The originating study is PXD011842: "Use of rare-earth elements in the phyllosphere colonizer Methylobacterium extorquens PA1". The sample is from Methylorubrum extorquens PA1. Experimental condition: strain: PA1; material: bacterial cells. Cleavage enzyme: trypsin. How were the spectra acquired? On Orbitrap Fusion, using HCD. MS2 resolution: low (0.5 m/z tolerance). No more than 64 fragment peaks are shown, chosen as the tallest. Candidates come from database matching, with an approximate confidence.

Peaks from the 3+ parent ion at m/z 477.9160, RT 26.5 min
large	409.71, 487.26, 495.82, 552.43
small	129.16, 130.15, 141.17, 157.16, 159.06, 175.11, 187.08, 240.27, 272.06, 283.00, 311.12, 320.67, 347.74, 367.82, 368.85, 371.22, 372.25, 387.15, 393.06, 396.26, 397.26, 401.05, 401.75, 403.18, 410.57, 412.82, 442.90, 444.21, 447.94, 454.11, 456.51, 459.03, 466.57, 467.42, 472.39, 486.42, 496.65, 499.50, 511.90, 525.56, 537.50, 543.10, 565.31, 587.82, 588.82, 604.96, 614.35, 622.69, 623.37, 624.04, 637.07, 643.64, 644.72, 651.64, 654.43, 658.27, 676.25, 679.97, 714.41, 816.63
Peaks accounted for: 175.11 (y1+), 387.15 (y3+), 409.71 (y6++), 495.82 (y8++), 552.43 (y9++), 368.85 (y9+++), 587.82 (y10++), 623.37 (y11++), 187.08 (b2+), 157.16 (y1-H2O+), 311.12 (b4-H2O+), 159.06 (a2+)
Top candidate: EGAAIGDFKRPDR - high, 99%
Modifications: none | Formula: C61H98N20O20 | Calculated monoisotopic mass: 1430.7266 Da | Mass error: -0.3 ppm | Share of listed intensity explained: 45% | Cleavages seen: 7 of 12 | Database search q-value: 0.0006 | Order taken from the database: E1-G2, G6-D7, F8-R10, P11-D12